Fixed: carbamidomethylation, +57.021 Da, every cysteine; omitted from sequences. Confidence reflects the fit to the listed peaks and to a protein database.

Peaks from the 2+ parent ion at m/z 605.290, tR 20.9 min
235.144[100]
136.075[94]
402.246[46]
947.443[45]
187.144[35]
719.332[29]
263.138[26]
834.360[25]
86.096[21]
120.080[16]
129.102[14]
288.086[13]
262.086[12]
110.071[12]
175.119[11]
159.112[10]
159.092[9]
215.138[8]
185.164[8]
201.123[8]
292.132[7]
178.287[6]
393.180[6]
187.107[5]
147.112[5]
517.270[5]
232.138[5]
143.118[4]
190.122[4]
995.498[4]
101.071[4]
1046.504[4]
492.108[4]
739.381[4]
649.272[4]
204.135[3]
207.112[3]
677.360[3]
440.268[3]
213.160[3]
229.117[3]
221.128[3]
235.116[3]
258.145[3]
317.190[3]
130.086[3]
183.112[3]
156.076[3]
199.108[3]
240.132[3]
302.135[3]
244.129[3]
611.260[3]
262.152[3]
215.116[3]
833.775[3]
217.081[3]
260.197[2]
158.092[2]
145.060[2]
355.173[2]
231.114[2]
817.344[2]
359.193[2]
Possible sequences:
1) YVLDDSDGLGR, 99%
Mods: none | Calculated mass: 1208.5673 Da | Share of listed intensity explained: 63% | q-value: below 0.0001 | Organism: Homo sapiens | Precursor neutral mass: 1208.565 Da | Residues the ladder does not order: D5-S6, G8-L9
Peak annotations:
y1	175.119
y2	232.138
y4	402.246
y5	517.270
y7	719.332
y8	834.360
y9	947.443
y10	1046.504
b2	263.138
y1-NH3	158.092
y2-NH3	215.116
y8-NH3	817.344
a2	235.144
int. VL-CO	185.164
int. LD-CO	201.123
int. VL	213.160
int. LD	229.117
imm. L/I	86.096
imm. Y	136.075

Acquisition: Taxonomy: Homo sapiens. Sample details: material: conditioned medium; strain: follower subpopulation. The proteins were cleaved with trypsin. These are HCD spectra acquired on Thermo Orbitrap Fusion Lumos Tribrid.